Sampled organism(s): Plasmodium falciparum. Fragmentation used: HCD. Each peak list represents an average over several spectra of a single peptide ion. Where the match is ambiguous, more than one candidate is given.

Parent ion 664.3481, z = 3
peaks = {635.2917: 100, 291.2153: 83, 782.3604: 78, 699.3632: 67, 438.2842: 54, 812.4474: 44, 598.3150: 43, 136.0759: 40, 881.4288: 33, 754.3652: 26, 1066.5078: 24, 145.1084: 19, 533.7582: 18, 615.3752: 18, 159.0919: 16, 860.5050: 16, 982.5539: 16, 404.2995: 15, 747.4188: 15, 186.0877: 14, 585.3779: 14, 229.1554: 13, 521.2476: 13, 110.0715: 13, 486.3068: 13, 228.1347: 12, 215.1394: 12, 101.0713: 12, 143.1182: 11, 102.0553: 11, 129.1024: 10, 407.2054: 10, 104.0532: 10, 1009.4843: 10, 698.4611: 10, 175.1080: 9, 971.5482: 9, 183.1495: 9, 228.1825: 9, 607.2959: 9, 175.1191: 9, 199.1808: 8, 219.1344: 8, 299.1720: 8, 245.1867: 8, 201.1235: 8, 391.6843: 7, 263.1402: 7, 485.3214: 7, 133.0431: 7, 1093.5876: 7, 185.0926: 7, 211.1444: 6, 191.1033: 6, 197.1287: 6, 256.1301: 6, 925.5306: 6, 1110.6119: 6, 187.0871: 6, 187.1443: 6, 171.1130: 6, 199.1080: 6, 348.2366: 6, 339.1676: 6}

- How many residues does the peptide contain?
  The peptide has 14 residues.

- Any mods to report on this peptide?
  Yes. Mods: an iTRAQ 4-plex tag on the N-terminus, carbamidomethylation on C12 and an iTRAQ 4-plex tag on K14.

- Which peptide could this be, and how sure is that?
  [iTRAQ4plex]-FDNNFVQGIITC[Carbamidomethyl]FK[iTRAQ4plex]
Estimated confidence: 0.99

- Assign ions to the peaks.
  101.0713 is Q immonium, 133.0431 is C(cam) immonium, 143.1182 is int. GI-28, 145.1084 is tag ion, 171.1130 is int. GI, 186.0877 is int. QG, 187.1443 is int. IT-28, 197.1287 is int. IT-18, 215.1394 is int. IT, 228.1347 is int. VQ, 291.2153 is y1, 299.1720 is int. QGI, 407.2054 is b2, 438.2842 is y2, 521.2476 is b3, 598.3150 is y3, 607.2959 is a4, 635.2917 is b4, 699.3632 is y4, 754.3652 is a5, 782.3604 is b5, 812.4474 is y5, 881.4288 is b6, 925.5306 is y6, 982.5539 is y7, 1009.4843 is b7, 1066.5078 is b8, 1093.5876 is y8-17, 1110.6119 is y8

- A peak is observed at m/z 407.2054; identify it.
  For m/z 407.2054, the assignment is b2: the first 2 residues (FD), charge 1+.